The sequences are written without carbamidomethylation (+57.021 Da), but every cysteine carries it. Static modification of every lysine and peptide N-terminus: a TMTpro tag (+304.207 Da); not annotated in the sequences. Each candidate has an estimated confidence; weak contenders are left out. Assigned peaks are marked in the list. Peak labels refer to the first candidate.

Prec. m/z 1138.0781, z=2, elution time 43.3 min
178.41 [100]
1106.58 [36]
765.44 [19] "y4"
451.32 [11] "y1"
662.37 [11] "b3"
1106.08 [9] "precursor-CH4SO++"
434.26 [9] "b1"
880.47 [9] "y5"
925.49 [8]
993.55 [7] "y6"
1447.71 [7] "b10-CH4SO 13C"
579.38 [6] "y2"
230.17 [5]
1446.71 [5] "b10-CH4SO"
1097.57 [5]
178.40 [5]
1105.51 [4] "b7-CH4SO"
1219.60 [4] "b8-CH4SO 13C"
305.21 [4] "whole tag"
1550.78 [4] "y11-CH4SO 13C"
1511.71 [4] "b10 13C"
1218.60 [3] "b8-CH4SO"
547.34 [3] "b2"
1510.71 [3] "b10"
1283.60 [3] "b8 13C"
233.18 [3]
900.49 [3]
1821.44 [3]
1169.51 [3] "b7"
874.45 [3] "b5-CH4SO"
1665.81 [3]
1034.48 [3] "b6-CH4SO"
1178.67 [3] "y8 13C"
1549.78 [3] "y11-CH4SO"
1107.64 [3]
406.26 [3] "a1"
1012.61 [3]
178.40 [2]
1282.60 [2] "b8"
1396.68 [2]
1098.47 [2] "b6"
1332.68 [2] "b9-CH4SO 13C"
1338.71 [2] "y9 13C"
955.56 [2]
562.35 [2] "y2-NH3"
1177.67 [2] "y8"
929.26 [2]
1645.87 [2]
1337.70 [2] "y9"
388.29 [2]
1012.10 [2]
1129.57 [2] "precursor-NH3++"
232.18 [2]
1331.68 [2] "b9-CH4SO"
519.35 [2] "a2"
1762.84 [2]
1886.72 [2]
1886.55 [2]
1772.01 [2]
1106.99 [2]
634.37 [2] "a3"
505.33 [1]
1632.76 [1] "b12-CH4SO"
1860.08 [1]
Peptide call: ELDM(ox)ECALLDGEQK
How sure: confident, 99%
PTMs: oxidation on M4
Elemental formula: C83[13C]14H161N19[15N]4O34S2
Calculated monoisotopic mass: 2274.1369 Da
Bonds covered: 11 of 13
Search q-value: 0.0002
From protein: Pleckstrin homology-like domain family B member 2 (PHLDB2, Q86SQ0)
Species: Homo sapiens
Measured neutral mass: 2274.142 Da

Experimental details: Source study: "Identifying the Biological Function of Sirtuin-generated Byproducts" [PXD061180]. The sample was obtained from Homo sapiens. Recorded for this sample: strain: HCT116; material: cell lysate; extract: soluble fraction after 48-58 °C heat gradient; multiplexed treatments: water control, O-acetyl-ADP-ribose, ADP-ribose, nicotinamide, NAD, AMP (1 mM each). The peptides come from proteins digested with trypsin. Instrument: Orbitrap Fusion Lumos (fragmentation by HCD).